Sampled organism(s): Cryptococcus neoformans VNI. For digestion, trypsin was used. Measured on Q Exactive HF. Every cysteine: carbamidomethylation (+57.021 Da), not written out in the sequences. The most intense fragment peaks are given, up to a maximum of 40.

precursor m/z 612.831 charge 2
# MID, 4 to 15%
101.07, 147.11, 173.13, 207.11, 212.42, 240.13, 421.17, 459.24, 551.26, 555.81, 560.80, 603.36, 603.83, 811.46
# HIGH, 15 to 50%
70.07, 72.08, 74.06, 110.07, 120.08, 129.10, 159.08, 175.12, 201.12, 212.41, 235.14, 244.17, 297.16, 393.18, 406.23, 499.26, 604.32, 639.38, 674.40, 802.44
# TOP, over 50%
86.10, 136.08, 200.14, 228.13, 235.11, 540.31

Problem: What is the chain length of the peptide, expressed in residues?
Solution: 11 residues.

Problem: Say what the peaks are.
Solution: 175.12 y1; 603.36 y5; 674.40 y6; 811.46 y7; 406.23 y7(2+); 499.26 y9(2+); 555.81 y10(2+); 228.13 b2; 551.26 b5; 200.14 a2; 603.83 parent-H2O(2+); 604.32 parent-NH3(2+); 86.10 L/I immonium; 110.07 H immonium

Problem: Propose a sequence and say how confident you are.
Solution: NLGEHAMAILR, confident
Probably mixed in: TGDFYVPAQPK/2 at m/z 611.81, with 147.11 y1; 159.08 b2; 244.17 y2; 421.17 b4; 540.31 y5; 639.38 y6; 802.44 y7